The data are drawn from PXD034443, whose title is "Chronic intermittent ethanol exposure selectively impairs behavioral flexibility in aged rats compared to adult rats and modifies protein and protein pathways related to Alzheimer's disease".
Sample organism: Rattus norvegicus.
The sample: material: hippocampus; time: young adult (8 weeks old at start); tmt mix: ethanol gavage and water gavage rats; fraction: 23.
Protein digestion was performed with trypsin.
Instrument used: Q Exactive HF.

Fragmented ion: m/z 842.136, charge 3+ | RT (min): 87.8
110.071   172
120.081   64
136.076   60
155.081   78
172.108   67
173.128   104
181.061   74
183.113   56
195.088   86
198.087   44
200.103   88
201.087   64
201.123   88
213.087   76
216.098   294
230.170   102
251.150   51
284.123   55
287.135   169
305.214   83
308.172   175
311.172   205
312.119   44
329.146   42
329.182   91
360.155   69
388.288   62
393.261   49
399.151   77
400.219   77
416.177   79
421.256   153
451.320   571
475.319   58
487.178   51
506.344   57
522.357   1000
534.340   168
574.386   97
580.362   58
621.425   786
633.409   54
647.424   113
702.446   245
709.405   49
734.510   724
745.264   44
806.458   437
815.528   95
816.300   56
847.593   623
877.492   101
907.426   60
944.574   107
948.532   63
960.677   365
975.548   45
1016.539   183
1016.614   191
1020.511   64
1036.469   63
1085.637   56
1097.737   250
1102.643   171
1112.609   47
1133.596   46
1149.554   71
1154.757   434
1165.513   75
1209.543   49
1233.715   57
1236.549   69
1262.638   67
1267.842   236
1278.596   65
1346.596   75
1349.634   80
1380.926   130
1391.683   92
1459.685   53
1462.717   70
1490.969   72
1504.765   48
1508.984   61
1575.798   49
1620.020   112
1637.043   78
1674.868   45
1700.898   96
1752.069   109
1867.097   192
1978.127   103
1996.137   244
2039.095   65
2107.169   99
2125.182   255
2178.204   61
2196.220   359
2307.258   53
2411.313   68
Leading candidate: ISQAEEDDQQLLGHLLLVAK[+304.2071] [confident, 99%]
Formula: C105[13C]7H187N27[15N]2O36
Theoretical neutral mass: 2523.3869 Da
Matched intensity: 66%
Cleavages seen: 19 of 19
From protein: Histidine triad nucleotide binding protein 2 (Hint2, D4AB01)
Protein positions: 126-145
Protein's organism: Rattus norvegicus
Explained peaks:
y1	451.32
y2	522.36
y3	621.43
y4	734.51
y5	847.59
y6	960.68
y7	1097.74
y8	1154.76
y9	1267.84
y10	1380.93
y11	1508.98
y12	1637.04
y13	1752.07
y14	1867.10
y15	1996.14
y16	2125.18
y17	2196.22
y19	2411.31
b2	201.12
b3	329.18
b4	400.22
y12-NH3	1620.02
y15-H2O	1978.13
y16-H2O	2107.17
y17-H2O	2178.20
y18-NH3	2307.26
b2-H2O	183.11
b3-H2O	311.17
a2	173.13
internal QA-CO	172.11
internal GH	195.09
internal SQ-H2O	198.09
internal QA	200.10
internal AE	201.09
internal SQ	216.10
internal HL	251.15
internal SQA	287.14
internal LGH	308.17
internal QAE	329.15
internal SQAE	416.18
internal LLGH	421.26
internal DDQQ	487.18
immonium H	110.07
whole tag	305.21